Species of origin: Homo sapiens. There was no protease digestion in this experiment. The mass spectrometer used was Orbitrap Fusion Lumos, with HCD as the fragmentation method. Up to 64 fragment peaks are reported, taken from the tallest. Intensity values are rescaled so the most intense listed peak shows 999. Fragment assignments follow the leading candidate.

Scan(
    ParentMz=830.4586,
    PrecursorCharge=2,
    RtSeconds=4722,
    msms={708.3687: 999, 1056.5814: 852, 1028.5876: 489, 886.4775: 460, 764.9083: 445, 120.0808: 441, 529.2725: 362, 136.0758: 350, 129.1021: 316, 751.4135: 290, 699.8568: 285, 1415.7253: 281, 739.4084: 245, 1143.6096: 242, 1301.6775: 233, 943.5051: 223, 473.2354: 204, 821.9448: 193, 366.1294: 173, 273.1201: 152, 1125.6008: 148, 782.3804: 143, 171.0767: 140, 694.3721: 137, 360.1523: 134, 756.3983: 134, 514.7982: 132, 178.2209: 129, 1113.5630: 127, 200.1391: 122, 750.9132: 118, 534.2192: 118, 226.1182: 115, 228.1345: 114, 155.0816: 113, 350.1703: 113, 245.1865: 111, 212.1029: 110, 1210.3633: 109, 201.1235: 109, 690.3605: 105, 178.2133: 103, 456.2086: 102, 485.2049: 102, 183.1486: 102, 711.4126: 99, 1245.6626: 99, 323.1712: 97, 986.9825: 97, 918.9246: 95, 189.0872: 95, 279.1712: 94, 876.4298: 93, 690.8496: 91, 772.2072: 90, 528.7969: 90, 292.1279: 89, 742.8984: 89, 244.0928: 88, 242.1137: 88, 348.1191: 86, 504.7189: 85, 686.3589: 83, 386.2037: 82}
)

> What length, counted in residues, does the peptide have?
15 residues long.

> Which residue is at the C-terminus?
L/I, that is, leucine or isoleucine.

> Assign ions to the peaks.
120.0808 [imm F]; 171.0767 [internal-ST-H2O]; 189.0872 [internal-ST]; 200.1391 [internal-NL-CO]; 201.1235 [internal-IS]; 228.1345 [internal-NL]; 245.1865 [y2]; 273.1201 [internal-TGN]; 360.1523 [internal-STGN]; 386.2037 [internal-TGNL]; 528.7969 [b9^2]; 529.2725 [b4]; 699.8568 [b13-NH3^2]; 708.3687 [b13^2]; 711.4126 [a6]; 739.4084 [b6]; 756.3983 [b14-NH3^2]; 764.9083 [b14^2]; 821.9448 [prec-NH3^2]; 886.4775 [b7]; 943.5051 [b8]; 1028.5876 [a9]; 1056.5814 [b9]; 1125.6008 [b10-H2O]; 1143.6096 [b10]; 1301.6775 [b12]; 1415.7253 [b13]

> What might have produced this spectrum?
DRKEPLFGISTGNLI (near certain)

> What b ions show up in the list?
b4, b6, b7, b8, b9, b10, b12, b13 and b14.